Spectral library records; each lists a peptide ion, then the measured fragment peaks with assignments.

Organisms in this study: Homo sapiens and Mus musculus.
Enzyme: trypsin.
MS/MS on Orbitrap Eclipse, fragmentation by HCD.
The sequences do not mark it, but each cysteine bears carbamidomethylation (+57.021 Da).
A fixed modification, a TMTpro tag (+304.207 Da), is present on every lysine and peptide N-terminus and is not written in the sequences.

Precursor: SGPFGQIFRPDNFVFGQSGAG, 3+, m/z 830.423
pk 181.478 999
pk 870.964 727
pk 811.427 667
pk 884.961 623
pk 120.081 612 = immonium F
pk 754.406 416 = b11^2+ isotope
pk 920.497 323
pk 810.926 315 = b12^2+
pk 753.903 305 = b11^2+
pk 934.495 292
pk 870.462 280
pk 884.462 224 = b13^2+
pk 216.098 201 = internal SGA
pk 449.268 172 = b2
pk 878.469 163 = b6
pk 392.247 141 = b1
pk 145.061 138
pk 186.087 130 = y3-H2O
pk 647.865 123 = b9^2+
pk 147.076 121 = y2
pk 181.471 120
pk 1579.784 118
pk 933.999 103 = b14^2+
pk 327.130 101 = internal PDN
pk 256.092 99
pk 222.124 93
pk 305.214 93 = tag ion
pk 171.076 92
pk 451.320 86
pk 238.082 85
pk 994.030 84
pk 205.097 84
pk 291.130 81 = y4
pk 1585.804 80
pk 255.109 79
pk 273.119 77 = y4-H2O
pk 1347.672 77
pk 1678.859 76
pk 1684.868 75
pk 429.699 74
pk 1352.686 74
pk 169.061 72
pk 333.156 72 = internal FGQ
pk 919.996 71
pk 677.414 71
pk 273.664 70
pk 1008.028 70
pk 1584.795 69
pk 177.102 69
pk 1346.663 66
pk 401.178 57 = y5-H2O
pk 1349.676 57
pk 198.088 57 = internal SGA-H2O
pk 175.119 55
pk 1682.860 53
pk 213.087 51
pk 713.402 51
pk 1582.787 50
pk 665.394 50
pk 299.135 49
pk 991.551 48 = b7
pk 199.071 46
pk 233.181 46
pk 226.119 44
How sure: 0.99